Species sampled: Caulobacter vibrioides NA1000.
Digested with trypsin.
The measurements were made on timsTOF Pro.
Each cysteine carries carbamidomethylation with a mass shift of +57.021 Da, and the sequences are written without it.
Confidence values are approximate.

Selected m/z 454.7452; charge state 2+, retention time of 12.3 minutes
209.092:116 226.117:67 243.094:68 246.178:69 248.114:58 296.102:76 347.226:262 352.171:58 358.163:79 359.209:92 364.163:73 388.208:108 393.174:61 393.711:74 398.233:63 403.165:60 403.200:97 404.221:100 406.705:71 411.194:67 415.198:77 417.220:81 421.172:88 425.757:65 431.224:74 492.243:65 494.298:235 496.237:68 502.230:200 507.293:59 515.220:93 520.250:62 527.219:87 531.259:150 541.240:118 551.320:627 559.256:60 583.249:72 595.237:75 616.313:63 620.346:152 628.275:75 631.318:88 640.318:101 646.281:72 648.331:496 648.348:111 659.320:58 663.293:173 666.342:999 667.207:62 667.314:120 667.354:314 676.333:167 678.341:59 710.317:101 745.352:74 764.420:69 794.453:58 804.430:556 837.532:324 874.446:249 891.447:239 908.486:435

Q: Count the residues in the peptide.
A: A total of 8 residues.

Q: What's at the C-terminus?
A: Lysine, K.

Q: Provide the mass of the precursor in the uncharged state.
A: First m/z − 1.00728, then × 2: 907.476 Da.

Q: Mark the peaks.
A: 246.18 = y2 +VK | 347.23 = y3 +T | 494.30 = y4 +F | 551.32 = y5 +G | 415.20 = b4 | 648.33 = y6-NH3 | 226.12 = b2-H2O | 646.28 = b6-NH3 | 745.35 = b7-NH3 | 908.49 = p

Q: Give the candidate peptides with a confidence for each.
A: DKNGFTVK
Posterior probability: 0.95

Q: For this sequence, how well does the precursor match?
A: The expected m/z is 454.7454, making the error -0.5 ppm.